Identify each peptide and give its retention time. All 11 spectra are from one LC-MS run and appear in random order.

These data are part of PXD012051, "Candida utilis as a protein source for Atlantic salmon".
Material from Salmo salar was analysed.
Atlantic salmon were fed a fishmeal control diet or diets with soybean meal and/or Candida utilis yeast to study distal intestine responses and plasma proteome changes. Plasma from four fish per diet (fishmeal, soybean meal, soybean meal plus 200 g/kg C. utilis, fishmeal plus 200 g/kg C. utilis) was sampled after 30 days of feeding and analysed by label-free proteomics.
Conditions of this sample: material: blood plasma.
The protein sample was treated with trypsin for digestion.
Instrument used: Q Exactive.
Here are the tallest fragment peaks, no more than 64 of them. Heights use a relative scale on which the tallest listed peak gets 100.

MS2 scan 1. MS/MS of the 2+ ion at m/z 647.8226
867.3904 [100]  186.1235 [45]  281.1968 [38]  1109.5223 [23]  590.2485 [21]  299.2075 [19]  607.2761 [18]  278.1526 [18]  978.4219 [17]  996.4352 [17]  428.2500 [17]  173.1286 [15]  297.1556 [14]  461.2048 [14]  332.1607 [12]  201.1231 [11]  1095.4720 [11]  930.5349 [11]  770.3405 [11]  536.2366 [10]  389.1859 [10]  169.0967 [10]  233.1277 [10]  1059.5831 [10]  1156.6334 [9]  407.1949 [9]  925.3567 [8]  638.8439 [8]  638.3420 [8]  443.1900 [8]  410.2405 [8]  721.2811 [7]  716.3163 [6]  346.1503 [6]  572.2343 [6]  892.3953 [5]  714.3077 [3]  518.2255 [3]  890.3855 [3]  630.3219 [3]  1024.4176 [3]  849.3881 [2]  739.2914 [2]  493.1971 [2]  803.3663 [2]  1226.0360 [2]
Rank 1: GKLEPYAEEMK
Posterior probability: 0.99
Assigned peaks: b2-NH3 at 169.10; b2 at 186.12; y2 at 278.15; b3-H2O at 281.20; b3 at 299.21; PYA internal at 332.16; y3-H2O at 389.19; y3 at 407.19; b4-H2O at 410.24; b4 at 428.25; EPYA internal at 461.20; y4-H2O at 518.23; y4 at 536.24; y5-NH3 at 590.25; y5 at 607.28; PYAEEM internal at 721.28; y6 at 770.34; y7-H2O at 849.39; y7 at 867.39; y8-H2O at 978.42; y8 at 996.44; y9 at 1109.52
tR = 37.5 min

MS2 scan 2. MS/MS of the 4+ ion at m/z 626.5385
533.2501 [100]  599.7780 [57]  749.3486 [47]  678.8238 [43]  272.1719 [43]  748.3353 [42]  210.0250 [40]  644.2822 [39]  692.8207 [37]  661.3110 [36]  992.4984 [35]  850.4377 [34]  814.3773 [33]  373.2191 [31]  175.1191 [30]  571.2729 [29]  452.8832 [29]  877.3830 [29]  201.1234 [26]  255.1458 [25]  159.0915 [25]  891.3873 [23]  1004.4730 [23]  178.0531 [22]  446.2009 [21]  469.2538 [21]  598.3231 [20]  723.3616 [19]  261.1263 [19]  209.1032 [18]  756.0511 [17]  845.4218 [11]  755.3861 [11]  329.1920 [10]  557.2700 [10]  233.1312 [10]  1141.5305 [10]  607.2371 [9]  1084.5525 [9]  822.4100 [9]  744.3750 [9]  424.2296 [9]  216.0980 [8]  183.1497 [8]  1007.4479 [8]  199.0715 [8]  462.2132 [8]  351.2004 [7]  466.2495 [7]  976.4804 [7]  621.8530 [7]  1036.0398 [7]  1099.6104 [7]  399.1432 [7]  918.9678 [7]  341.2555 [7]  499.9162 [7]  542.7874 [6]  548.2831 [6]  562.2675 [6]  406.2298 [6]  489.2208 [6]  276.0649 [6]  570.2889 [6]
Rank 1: TC(+57.02)HAHGQVLHGWLEESQC(+57.02)TPR
Posterior probability: 0.99
Assigned peaks: immonium W at 159.09; y1 at 175.12; HA internal at 209.10; SQ internal at 216.10; y2-NH3 at 255.15; y2 at 272.17; y3 at 373.22; b3 at 399.14; b8 2+ at 446.20; b12 3+ at 462.21; b13 3+ at 499.92; y4 at 533.25; b10-H2O 2+ at 562.27; b10 2+ at 571.27; b11 2+ at 599.78; b5 at 607.24; y5-NH3 at 644.28; y5 at 661.31; b12 2+ at 692.82; y6 at 748.34; b13 2+ at 749.35; y7 at 877.38; b8 at 891.39; a9 at 976.48; b9 at 1004.47; b10 at 1141.53
tR = 46.6 min

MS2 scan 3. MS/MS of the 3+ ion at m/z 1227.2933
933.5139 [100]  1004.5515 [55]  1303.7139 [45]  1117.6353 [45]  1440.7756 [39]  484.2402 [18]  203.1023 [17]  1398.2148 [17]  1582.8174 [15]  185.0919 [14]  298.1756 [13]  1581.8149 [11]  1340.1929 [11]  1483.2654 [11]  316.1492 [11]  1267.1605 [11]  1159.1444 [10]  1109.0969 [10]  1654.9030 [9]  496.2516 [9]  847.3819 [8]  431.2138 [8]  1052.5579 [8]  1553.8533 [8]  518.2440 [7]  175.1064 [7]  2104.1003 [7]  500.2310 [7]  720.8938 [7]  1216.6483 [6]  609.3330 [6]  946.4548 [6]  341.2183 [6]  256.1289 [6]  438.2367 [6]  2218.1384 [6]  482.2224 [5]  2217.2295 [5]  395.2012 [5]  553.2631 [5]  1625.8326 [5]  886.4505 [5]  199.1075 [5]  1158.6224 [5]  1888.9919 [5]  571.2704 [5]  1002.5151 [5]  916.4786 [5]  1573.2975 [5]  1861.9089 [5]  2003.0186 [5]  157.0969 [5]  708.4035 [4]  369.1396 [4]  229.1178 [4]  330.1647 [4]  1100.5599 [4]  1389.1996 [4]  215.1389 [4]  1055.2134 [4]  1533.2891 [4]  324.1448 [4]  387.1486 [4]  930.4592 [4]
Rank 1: TTLDSPTGLDFTDVLTNSFTIHWLAPGAVITGYR
Posterior probability: 0.99
Assigned peaks: a2 at 175.11; b2-H2O at 185.09; PT internal at 199.11; b2 at 203.10; TL internal at 215.14; LD internal at 229.12; PTG internal at 256.13; b3-H2O at 298.18; LDS internal at 316.15; HW internal at 324.14; TLD internal at 330.16; GAVI internal at 341.22; y3 at 395.20; b4 at 431.21; PTGLD internal at 484.24; y4 at 496.25; b5-H2O at 500.23; b5 at 518.24; y5 at 609.33; y6 at 708.40; y13 2+ at 720.89; b9 at 886.45; y9-NH3 at 916.48; y9 at 933.51; y10 at 1004.55; y19 2+ at 1052.56; y20 2+ at 1109.10; y11 at 1117.64; y21 2+ at 1158.62; y12 at 1303.71; y24 2+ at 1340.19; y25-NH3 2+ at 1389.20; y13 at 1440.78; y28 2+ at 1533.29; y14 at 1553.85; y29-NH3 2+ at 1573.30; y29 2+ at 1581.81; y15 at 1654.90; y17 at 1888.99; y19 at 2104.10
tR = 155.7 min

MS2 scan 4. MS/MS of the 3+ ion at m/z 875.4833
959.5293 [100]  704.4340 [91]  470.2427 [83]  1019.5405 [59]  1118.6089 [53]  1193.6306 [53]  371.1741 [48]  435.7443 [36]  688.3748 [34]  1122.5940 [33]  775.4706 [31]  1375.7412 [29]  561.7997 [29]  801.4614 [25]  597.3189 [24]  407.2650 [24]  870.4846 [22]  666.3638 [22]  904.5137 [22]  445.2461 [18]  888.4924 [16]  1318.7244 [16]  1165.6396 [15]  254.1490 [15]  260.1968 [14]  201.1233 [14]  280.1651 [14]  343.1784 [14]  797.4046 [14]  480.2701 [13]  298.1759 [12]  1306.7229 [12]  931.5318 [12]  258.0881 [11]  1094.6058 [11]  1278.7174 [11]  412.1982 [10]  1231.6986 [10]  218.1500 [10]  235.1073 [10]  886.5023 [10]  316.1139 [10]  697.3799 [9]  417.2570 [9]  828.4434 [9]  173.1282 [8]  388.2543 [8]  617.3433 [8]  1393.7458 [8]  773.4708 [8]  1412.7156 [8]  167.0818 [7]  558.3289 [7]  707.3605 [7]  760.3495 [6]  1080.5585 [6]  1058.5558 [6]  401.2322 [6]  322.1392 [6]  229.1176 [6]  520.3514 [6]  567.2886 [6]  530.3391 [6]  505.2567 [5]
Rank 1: RPYSLAISAYALSLVDEAPSLFLK
Posterior probability: 0.99
Assigned peaks: SL-CO internal at 173.13; SL internal at 201.12; AY internal at 235.11; y2 at 260.20; PSL-H2O internal at 280.17; PSL internal at 298.18; DEA internal at 316.11; SAY internal at 322.14; b7 2+ at 401.23; y3 at 407.27; b8-H2O 2+ at 435.74; PSLF internal at 445.25; b9 2+ at 480.27; y4 at 520.35; PSLFL internal at 558.33; b10 2+ at 561.80; b11 2+ at 597.32; b5 at 617.34; b6 at 688.37; b13 2+ at 697.38; y6 at 704.43; a7 at 773.47; y7 at 775.47; b7 at 801.46; b8-H2O at 870.48; y8-H2O at 886.50; b8 at 888.49; y8 at 904.51; a9 at 931.53; b9 at 959.53; y9 at 1019.54; a10 at 1094.61; y10 at 1118.61; b10 at 1122.59; a11 at 1165.64; b11 at 1193.63; y11 at 1231.70; a12 at 1278.72; b12 at 1306.72; y12 at 1318.72; b13-H2O at 1375.74; b13 at 1393.75
tR = 146.5 min

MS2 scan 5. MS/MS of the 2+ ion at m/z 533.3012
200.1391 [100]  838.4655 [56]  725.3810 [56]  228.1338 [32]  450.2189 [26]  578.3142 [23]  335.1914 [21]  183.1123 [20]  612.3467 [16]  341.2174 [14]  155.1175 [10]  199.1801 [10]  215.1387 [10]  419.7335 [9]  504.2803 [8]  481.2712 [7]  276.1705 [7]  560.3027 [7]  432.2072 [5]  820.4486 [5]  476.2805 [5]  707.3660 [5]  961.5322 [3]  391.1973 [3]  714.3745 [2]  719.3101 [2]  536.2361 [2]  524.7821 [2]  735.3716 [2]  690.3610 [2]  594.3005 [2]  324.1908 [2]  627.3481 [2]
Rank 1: NLLFKDSTK
Posterior probability: 0.99
Assigned peaks: a2 at 200.14; b2 at 228.13; FK internal at 276.17; b3-NH3 at 324.19; y3 at 335.19; b3 at 341.22; FKD internal at 391.20; y7 2+ at 419.73; y4-H2O at 432.21; y4 at 450.22; y8 2+ at 476.28; LFKD internal at 504.28; precursor-NH3 2+ at 524.78; y5-H2O at 560.30; y5 at 578.31; y6-H2O at 707.37; b6-NH3 at 714.37; y6 at 725.38; y7-H2O at 820.45; y7 at 838.47
tR = 37.6 min

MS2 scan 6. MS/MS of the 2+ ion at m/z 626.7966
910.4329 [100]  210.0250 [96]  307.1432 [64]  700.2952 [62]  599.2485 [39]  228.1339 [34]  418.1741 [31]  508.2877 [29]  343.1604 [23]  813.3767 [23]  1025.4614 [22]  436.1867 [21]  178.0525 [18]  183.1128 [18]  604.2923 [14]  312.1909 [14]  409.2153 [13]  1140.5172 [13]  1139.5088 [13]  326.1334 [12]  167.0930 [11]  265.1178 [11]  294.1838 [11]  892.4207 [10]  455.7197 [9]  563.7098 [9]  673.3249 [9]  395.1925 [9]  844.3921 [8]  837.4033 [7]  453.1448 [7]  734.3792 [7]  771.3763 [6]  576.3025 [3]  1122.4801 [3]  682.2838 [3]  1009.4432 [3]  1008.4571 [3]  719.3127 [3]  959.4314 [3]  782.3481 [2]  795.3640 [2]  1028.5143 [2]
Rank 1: INDPLTYEC(+57.02)K
Posterior probability: 0.99
Assigned peaks: b2 at 228.13; TY internal at 265.12; y2 at 307.14; PLT internal at 312.19; b3-NH3 at 326.13; b3 at 343.16; y3-H2O at 418.17; y3 at 436.19; YEC(+57.02) internal at 453.14; y7 2+ at 455.72; y4 at 599.25; PLTYE internal at 604.29; y5-H2O at 682.28; y5 at 700.30; y6-H2O at 795.36; y6 at 813.38; y7-H2O at 892.42; y7 at 910.43; y8 at 1025.46; y9-NH3 at 1122.48; y9 at 1139.51; y9 isotope at 1140.52
tR = 56.2 min

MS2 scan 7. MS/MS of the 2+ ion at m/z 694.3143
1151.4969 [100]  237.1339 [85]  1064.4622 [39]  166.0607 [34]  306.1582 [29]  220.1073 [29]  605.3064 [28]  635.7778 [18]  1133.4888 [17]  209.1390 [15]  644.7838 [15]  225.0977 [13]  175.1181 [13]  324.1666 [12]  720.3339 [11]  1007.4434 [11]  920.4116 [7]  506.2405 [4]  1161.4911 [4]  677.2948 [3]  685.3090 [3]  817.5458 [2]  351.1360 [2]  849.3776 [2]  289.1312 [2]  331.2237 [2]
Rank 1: VHSGSAEDVAEMR
Posterior probability: 0.99
Assigned peaks: y1 at 175.12; a2 at 209.14; HS internal at 225.10; b2 at 237.13; y2-NH3 at 289.13; y2 at 306.16; b3 at 324.17; y4 at 506.24; y5 at 605.31; y12-H2O 2+ at 635.78; y12 2+ at 644.78; precursor-H2O 2+ at 685.31; y6 at 720.33; y7 at 849.38; y8 at 920.41; y9 at 1007.44; y10 at 1064.46; y11-H2O at 1133.49; y11 at 1151.50
tR = 28.8 min

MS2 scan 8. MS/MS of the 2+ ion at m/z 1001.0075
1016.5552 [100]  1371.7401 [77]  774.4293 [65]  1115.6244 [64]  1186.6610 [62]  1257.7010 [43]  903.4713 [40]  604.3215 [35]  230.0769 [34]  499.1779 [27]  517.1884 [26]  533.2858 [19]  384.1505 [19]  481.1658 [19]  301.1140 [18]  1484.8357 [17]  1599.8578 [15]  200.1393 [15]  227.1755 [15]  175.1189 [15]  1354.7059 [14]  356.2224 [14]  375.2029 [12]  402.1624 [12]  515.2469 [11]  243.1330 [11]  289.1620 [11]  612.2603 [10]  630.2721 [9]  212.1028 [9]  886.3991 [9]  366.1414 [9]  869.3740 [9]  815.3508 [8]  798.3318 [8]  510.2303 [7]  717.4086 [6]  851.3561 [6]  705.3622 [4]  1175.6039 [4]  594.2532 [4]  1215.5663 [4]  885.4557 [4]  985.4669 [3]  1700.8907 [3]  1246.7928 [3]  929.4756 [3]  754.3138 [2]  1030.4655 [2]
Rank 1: DGGATDINAAVLEGIAMLNR
Posterior probability: 0.99
Assigned peaks: y1 at 175.12; b3 at 230.08; LE internal at 243.13; y2 at 289.16; b4 at 301.11; b5-H2O at 384.15; b5 at 402.16; b6-H2O at 499.18; b6 at 517.19; y4 at 533.29; y5 at 604.32; b7-H2O at 612.26; b7 at 630.27; y6 at 717.41; y7 at 774.43; b9-NH3 at 798.33; b9 at 815.35; y8-H2O at 885.46; y8 at 903.47; b11 at 985.47; y9 at 1016.56; y10 at 1115.62; y11 at 1186.66; y12 at 1257.70; y13-NH3 at 1354.71; y13 at 1371.74; y14 at 1484.84; y15 at 1599.86; y16 at 1700.89
tR = 143.3 min

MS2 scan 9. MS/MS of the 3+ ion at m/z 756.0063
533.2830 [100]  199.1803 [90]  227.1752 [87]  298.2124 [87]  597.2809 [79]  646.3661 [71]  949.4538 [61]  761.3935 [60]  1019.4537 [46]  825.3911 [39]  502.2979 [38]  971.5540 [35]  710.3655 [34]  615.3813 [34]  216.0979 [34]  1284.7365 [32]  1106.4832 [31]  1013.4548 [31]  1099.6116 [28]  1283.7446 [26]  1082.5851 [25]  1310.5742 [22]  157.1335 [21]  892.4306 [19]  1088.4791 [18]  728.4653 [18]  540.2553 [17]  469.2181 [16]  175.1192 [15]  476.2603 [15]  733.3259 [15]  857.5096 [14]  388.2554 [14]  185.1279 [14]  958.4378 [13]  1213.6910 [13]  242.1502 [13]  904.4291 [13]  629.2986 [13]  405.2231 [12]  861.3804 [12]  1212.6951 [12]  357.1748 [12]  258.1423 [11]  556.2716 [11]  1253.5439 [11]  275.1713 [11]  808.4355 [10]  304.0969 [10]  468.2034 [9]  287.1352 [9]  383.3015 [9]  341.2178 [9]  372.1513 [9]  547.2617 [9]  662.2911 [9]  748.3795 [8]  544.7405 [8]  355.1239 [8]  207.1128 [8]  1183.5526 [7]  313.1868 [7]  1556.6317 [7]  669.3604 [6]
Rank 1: TGGAADRFGADSFGMDLGAFM(+15.99)R
Posterior probability: 0.99
Assigned peaks: y1 at 175.12; b3 at 216.10; LGA internal at 242.15; b4 at 287.14; GMD internal at 304.10; DLGA internal at 357.17; y3-CH4SO at 405.22; y3 at 469.22; y4-CH4SO at 476.26; y5-CH4SO at 533.28; y4 at 540.26; b12-H2O 2+ at 544.74; y5 at 597.28; b7 at 629.30; y6-CH4SO at 646.37; y6 at 710.37; y7-CH4SO at 761.39; y7 at 825.39; y8-CH4SO at 892.43; b10 at 904.43; y9-CH4SO at 949.45; y9 at 1013.45; b11 at 1019.45; b12-H2O at 1088.48; b12 at 1106.48; y11-CH4SO at 1183.55; b13 at 1253.54; b14 at 1310.57; b16 at 1556.63
Likely co-fragmented peptide: IIAIQNEILNLQK (2+, m/z 755.45): b2 at 227.18; y2 at 275.17; b3 at 298.21; y3 at 388.26; y4 at 502.30; y5 at 615.38; y6 at 728.47; y7 at 857.51; y8 at 971.55; y9 at 1099.61; y10 at 1212.70
tR = 99.2 min

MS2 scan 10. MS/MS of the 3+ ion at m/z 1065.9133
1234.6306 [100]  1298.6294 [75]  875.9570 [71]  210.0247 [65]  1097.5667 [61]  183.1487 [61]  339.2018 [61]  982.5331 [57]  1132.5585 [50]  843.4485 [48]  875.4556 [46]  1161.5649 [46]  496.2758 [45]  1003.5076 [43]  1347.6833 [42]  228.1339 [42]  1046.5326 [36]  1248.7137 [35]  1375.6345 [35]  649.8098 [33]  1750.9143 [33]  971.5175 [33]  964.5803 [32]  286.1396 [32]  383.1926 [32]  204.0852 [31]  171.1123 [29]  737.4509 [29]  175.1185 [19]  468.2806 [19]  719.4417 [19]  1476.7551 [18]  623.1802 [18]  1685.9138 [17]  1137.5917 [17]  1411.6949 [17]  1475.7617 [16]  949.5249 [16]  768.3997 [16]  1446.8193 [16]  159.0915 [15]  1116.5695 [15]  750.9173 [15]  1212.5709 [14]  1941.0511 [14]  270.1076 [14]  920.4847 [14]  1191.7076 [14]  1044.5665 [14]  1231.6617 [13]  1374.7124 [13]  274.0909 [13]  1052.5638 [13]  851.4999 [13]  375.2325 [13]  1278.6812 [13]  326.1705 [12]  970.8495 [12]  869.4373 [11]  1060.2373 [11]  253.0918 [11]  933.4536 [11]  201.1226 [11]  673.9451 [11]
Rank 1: IGDPIKINLNLGPTPIQIHDLTYM(+15.99)FLSR
Posterior probability: 0.99
Assigned peaks: b2 at 171.11; y1 at 175.12; GDP internal at 270.11; b3 at 286.14; y5-H2O 2+ at 326.17; PIQ internal at 339.20; y3 at 375.23; b4 at 383.19; a5 at 468.28; b5 at 496.28; y10 2+ at 649.81; b7-H2O at 719.44; b7 at 737.45; y6-CH4SO at 768.40; y14-CH4SO 2+ at 843.45; b8 at 851.50; y14 2+ at 875.46; y14 2+ isotope at 875.96; y7 at 933.45; b9 at 964.58; y8-CH4SO at 982.53; y8 at 1046.53; precursor-NH3 3+ at 1060.24; y9-CH4SO at 1097.57; y19 2+ at 1116.57; y9 at 1161.56; b11 at 1191.71; b12 at 1248.71; y10 at 1298.63; y11 at 1411.69; b14 at 1446.82; y12-CH4SO at 1475.76; y12-CH4SO isotope at 1476.76
tR = 128.0 min

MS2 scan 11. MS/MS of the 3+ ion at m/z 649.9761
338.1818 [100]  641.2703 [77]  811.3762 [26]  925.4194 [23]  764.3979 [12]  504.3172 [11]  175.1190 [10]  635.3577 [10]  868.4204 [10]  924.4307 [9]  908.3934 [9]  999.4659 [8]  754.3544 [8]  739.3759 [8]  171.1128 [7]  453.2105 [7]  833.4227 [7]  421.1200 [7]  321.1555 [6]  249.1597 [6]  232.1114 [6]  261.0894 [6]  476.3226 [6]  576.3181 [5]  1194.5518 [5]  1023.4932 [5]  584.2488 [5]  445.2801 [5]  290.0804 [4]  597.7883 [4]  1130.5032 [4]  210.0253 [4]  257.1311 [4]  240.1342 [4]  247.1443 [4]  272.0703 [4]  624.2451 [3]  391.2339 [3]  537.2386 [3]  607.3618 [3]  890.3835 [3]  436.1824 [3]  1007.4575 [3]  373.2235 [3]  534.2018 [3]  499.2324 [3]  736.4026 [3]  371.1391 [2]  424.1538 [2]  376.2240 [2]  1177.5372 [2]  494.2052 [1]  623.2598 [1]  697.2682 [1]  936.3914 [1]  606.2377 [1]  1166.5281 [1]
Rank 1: KVYLMEC(+57.02)VNGIGMDYR
Posterior probability: 0.99
Assigned peaks: GI internal at 171.11; y1 at 175.12; ME internal at 261.09; EC(+57.02)-H2O internal at 272.07; EC(+57.02) internal at 290.08; y2-NH3 at 321.16; y2 at 338.18; b3-H2O at 373.22; VYL internal at 376.22; b3 at 391.23; MEC(+57.02) internal at 421.12; y3-NH3 at 436.18; y3 at 453.21; a4 at 476.32; b4 at 504.32; LMEC(+57.02) internal at 534.20; YLME internal at 537.24; y4 at 584.25; b10 2+ at 597.79; a5 at 607.36; y5-H2O at 623.26; y5-NH3 at 624.25; b5 at 635.36; y5 at 641.27; a6 at 736.40; y6 at 754.35; b6 at 764.40; y7 at 811.38; y8-NH3 at 908.39; b7 at 924.43; y8 at 925.42; y9-NH3 at 1007.46; b8 at 1023.49; b10-NH3 at 1177.54
tR = 84.0 min